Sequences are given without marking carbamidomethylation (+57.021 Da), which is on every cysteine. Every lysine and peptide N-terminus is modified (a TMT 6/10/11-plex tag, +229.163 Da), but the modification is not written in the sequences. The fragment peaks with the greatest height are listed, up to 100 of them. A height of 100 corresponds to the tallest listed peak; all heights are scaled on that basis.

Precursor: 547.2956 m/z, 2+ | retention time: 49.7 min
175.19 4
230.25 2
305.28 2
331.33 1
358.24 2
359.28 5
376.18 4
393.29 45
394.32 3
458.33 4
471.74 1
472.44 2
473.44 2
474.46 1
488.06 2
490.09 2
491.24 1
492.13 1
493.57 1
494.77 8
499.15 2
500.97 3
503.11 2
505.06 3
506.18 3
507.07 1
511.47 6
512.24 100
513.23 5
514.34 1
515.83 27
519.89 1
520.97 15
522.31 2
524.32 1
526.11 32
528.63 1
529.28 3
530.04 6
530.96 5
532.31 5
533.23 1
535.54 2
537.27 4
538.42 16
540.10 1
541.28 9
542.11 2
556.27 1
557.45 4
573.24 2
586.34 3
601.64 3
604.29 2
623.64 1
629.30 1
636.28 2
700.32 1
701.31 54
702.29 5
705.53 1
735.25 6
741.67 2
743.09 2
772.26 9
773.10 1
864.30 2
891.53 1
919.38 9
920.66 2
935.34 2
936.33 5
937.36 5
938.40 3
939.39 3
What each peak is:
175.19	y1 +R
393.29	y3 +AF
735.25	y6 +VQD
458.33	b2 +EV
586.34	b3 +Q
701.31	b4 +D
772.26	b5 +A
919.38	b6 +F
376.18	y3-17
490.09	y4-18
538.42	prec-18^2
394.32	y3 13C
702.29	b4 13C
773.10	b5 13C
Interpretation: EVQDAFR
Estimated confidence: 95%
Theoretical neutral mass: 1092.5767 Da
Precursor error: -0.0 ppm
Share of listed intensity explained: 34%
Order not shown by the fragments: none

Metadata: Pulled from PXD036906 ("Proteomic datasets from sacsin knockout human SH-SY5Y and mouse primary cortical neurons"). The sample was taken from Mus musculus. Peptides were produced with trypsin as the protease. Fragmented by CID. MS2 resolution: low (0.5 m/z tolerance).